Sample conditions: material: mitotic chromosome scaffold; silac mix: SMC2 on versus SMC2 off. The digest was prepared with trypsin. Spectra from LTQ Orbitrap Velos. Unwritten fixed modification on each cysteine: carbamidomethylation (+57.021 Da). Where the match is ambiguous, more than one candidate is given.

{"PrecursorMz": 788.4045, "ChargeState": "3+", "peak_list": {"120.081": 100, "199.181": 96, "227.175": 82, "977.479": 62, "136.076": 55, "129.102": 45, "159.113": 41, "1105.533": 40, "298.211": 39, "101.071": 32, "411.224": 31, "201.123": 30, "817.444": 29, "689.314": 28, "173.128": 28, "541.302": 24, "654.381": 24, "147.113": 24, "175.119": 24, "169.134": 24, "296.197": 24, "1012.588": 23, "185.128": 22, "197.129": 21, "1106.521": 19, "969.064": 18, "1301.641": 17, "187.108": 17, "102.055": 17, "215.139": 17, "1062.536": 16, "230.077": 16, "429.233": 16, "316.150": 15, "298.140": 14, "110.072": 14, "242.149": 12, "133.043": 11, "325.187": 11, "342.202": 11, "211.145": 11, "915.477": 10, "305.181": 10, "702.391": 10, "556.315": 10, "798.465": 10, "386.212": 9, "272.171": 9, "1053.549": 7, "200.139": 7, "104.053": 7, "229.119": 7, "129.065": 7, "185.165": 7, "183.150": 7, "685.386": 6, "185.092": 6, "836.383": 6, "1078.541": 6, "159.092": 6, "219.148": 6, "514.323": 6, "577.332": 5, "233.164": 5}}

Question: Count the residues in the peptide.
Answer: A total of 19 residues.

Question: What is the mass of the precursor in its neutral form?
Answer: The expression (m/z − 1.00728) × 3 evaluates to 2362.192 Da.

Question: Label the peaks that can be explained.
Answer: 185.13 = y1 +R[Label:13C(6)15N(4)], 298.21 = y2 +L, 541.30 = y4 +QD, 654.38 = y5 +L, 817.44 = y6 +Y, 977.48 = y7 +C, 1105.53 = y8 +Q, 1301.64 = y10 +PV, 227.18 = b2 +IL, 1062.54 = b9, 199.18 = a2, 169.13 = int. PV-CO, 197.13 = int. PV, 201.12 = int. DL-CO, 229.12 = int. DL, 242.15 = int. LQ, 296.20 = int. PVV, 325.19 = int. PVQ, 411.22 = int. PVVD, 689.31 = int. PVVDYD, 101.07 = imm(Q), 120.08 = imm(F), 133.04 = imm(C(cam)), 136.08 = imm(Y)

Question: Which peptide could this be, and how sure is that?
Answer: ILFPVVDYDPVQCYLQDLR[Label:13C(6)15N(4)]
ID confidence: 99%